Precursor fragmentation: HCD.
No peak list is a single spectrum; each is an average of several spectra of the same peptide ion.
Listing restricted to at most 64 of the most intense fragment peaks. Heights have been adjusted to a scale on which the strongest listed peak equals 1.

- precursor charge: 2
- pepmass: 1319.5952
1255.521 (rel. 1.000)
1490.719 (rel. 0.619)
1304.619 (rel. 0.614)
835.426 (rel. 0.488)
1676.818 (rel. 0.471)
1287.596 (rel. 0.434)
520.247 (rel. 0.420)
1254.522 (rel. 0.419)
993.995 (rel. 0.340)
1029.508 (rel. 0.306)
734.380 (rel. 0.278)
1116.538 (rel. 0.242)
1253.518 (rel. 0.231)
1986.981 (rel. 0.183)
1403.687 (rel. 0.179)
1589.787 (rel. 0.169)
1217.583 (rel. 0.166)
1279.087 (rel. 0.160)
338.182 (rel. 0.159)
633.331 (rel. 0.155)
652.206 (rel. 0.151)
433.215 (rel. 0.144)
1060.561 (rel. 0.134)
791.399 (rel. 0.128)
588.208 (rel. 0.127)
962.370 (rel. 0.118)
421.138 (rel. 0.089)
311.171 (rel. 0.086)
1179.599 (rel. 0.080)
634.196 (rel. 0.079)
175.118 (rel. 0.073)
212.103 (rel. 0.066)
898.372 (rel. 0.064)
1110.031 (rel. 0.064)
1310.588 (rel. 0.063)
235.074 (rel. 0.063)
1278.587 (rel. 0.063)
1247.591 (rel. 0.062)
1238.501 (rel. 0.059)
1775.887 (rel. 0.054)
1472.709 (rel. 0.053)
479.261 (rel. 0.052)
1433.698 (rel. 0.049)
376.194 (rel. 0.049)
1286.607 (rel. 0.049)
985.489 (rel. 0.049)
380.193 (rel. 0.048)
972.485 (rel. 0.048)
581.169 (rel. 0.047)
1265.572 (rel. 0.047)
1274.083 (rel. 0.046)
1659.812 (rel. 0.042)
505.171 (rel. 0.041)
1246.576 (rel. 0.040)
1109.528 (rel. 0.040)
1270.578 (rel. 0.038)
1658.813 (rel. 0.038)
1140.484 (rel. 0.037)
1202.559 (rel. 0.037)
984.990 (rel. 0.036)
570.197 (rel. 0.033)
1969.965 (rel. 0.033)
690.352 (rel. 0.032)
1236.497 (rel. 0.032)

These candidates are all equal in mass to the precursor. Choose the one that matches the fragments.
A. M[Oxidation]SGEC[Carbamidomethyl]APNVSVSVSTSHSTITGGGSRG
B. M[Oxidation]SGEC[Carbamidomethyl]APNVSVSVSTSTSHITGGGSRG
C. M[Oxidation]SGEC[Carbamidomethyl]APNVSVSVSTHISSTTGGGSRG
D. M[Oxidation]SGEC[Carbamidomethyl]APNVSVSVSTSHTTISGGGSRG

D, M[Oxidation]SGEC[Carbamidomethyl]APNVSVSVSTSHTTISGGGSRG.

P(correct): 99%
Assignments: 376.194 [y4], 433.215 [y5], 690.352 [y8], 791.399 [y9], 1029.508 [y11], 1116.538 [y12], 1217.583 [y13], 1304.619 [y14], 1403.687 [y15], 1490.719 [y16], 1589.787 [y17], 1676.818 [y18], 1775.887 [y19], 1986.981 [y21], 993.995 [y21^2], 1109.528 [y23^2], 1202.559 [y25^2], 235.074 [b2], 421.138 [b4], 581.169 [b5], 652.206 [b6], 962.370 [b9], 1286.607 [y14-H2O], 1287.596 [y14-NH3], 1472.709 [y16-H2O], 1658.813 [y18-H2O], 1969.965 [y21-NH3], 984.990 [y21-H2O^2], 985.489 [y21-NH3^2], 588.208 [b6-CH4SO], 634.196 [b6-H2O], 898.372 [b9-CH4SO], 1270.578 [b13-CH4SO], 1310.588 [prec-H2O^2], 212.103 [internal PN], 311.171 [internal PNV], 1110.031 [y23^2 13C], 1659.812 [y18-H2O 13C]